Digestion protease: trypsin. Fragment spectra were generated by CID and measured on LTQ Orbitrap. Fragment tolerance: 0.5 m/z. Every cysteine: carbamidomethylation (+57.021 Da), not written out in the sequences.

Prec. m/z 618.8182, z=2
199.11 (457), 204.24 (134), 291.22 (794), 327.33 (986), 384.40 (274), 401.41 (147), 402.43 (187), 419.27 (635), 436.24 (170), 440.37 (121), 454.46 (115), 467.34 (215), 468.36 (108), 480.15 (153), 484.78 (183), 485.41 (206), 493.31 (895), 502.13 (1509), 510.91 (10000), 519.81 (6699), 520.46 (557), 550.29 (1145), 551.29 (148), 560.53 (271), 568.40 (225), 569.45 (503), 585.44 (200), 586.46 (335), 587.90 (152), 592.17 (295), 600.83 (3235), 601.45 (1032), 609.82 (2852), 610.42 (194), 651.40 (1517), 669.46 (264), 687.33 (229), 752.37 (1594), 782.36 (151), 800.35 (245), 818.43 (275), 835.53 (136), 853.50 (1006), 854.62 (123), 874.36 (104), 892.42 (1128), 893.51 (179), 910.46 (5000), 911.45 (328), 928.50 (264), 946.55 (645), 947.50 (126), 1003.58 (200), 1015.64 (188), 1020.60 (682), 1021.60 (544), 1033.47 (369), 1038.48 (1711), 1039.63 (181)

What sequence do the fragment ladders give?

The precursor, m/z 618.8182 with charge state 2+, has neutral mass 1235.622 Da.

y-ion ladder, read starting at the C-terminus, from H2O plus a proton (19.018):
y 291.22: +272.20 = unidentified residues
y 419.27: +128.05 = K/Q
y 550.29: +131.02 = M
y 651.40: +101.11 = T
y 752.37: +100.97 = T
y 853.50: +101.13 = T
y 910.46: +56.96 = G
y 1038.48: +128.02 = K/Q
What remains between the final y ion and the whole peptide (MH+)? 198.15 = a gap that fits P + T, or V + V (order open)

b series (read from the N-terminus; start 1.007, a proton):
b2 199.11: +198.10 = a gap that fits P + T, or V + V (order open)
b3 327.33: +128.22 = K/Q
b4 384.40: +57.07 = G
b5 485.41: +101.01 = T
b6 586.46: +101.05 = T
b7 687.33: +100.87 = T
b8 818.43: +131.10 = M
b9 946.55: +128.12 = K/Q
b10 1033.47: +86.92 = S
Gap between the last b ion and the whole peptide (MH+, less water): 185.15 = a gap that fits A + N, or G + K/Q (order open)

That gives [198.10 Da](K/Q)GTTTM(K/Q)S[185.15 Da]; these steps do not settle the rest.

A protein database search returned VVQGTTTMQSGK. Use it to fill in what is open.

198.10 = VV (calculated 198.137)
185.15 = GK (calculated 185.116)
Calculated mass 1235.618 Da; observed 1235.622 Da.

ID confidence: 99%
Fragment annotation: 510.91 is y10-H2O++, 519.81 is y10++, 910.46 is y9, 609.82 is p-H2O++, 1038.48 is y10, 752.37 is y7, 651.40 is y6, 550.29 is y5, 892.42 is y9-H2O, 853.50 is y8, 327.33 is b3, 291.22 is y3, 1020.60 is y10-H2O, 946.55 is b9, 419.27 is y4, 199.11 is b2, 1033.47 is b10, 586.46 is b6, 911.45 is y9 M+1, 818.43 is b8, 384.40 is b4, 669.46 is b7-H2O, 928.50 is b9-H2O, 800.35 is b8-H2O, 687.33 is b7, 568.40 is b6-H2O, 467.34 is b5-H2O, 485.41 is b5, 1039.63 is y10 M+1, 551.29 is y5 M+1, 947.50 is b9 M+1, 854.62 is y8 M+1